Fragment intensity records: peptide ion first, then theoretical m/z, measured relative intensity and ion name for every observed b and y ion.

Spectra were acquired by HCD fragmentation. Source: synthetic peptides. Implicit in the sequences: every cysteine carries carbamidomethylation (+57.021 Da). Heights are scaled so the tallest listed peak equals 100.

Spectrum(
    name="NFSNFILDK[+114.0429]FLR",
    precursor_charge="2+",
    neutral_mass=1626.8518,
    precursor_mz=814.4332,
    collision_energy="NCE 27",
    peaks=[(175.119, 19, "y1"), (262.119, 32, "b2"), (288.203, 11, "y2"), (349.151, 34, "b3"), (435.271, 14, "y3"), (463.194, 6, "b4"), (583.340, 2, "y8(2+)"), (610.262, 22, "b5"), (640.362, 3, "y9(2+)"), (677.409, 22, "y4"), (683.878, 17, "y10(2+)"), (723.346, 9, "b6"), (757.412, 23, "y11(2+)"), (792.436, 52, "y5"), (836.430, 4, "b7"), (905.520, 100, "y6"), (951.457, 4, "b8"), (1018.604, 79, "y7"), (1165.673, 49, "y8"), (1193.595, 5, "b9"), (1279.716, 44, "y9"), (1340.663, 2, "b10"), (1366.748, 39, "y10"), (1453.747, 5, "b11")]
)

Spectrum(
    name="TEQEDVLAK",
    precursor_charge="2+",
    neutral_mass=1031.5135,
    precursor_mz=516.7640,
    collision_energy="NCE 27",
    peaks=[(147.113, 8, "y1"), (218.150, 16, "y2"), (231.098, 62, "b2"), (331.234, 14, "y3"), (359.156, 6, "b3"), (401.719, 15, "y7(2+)"), (430.302, 8, "y4"), (466.240, 4, "y8(2+)"), (488.199, 2, "b4"), (545.329, 13, "y5"), (603.226, 2, "b5"), (674.372, 34, "y6"), (702.294, 2, "b6"), (802.430, 100, "y7"), (815.378, 1, "b7"), (931.473, 7, "y8")]
)

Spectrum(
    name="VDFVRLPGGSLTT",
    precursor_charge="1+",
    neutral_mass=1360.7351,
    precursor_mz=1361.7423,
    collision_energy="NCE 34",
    peaks=[(215.103, 4, "b2"), (221.113, 1, "y2"), (362.171, 30, "b3"), (461.239, 9, "b4"), (617.341, 47, "b5"), (632.325, 45, "y7"), (730.425, 14, "b6"), (745.409, 11, "y8"), (884.499, 9, "b8"), (901.510, 4, "y9"), (941.520, 2, "b9"), (1000.579, 7, "y10"), (1028.552, 3, "b10"), (1141.636, 2, "b11"), (1147.647, 100, "y11"), (1242.684, 8, "b12"), (1262.674, 1, "y12")]
)

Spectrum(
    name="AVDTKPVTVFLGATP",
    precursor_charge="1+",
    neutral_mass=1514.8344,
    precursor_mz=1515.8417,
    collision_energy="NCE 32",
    peaks=[(171.113, 24, "b2"), (286.140, 39, "b3"), (345.177, 18, "y4"), (387.187, 100, "b4"), (515.282, 44, "b5"), (612.335, 24, "b6"), (711.404, 34, "b7"), (812.451, 26, "b8"), (911.520, 43, "b9"), (1058.588, 31, "b10"), (1171.672, 26, "b11"), (1400.778, 23, "b14")]
)

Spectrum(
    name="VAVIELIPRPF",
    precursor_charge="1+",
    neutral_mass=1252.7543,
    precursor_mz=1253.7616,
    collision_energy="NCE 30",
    peaks=[(263.139, 34, "y2"), (270.181, 12, "b3"), (512.308, 65, "b5"), (516.293, 61, "y4"), (625.392, 86, "b6"), (629.377, 11, "y5"), (738.476, 25, "b7"), (742.461, 100, "y6"), (991.630, 47, "b9")]
)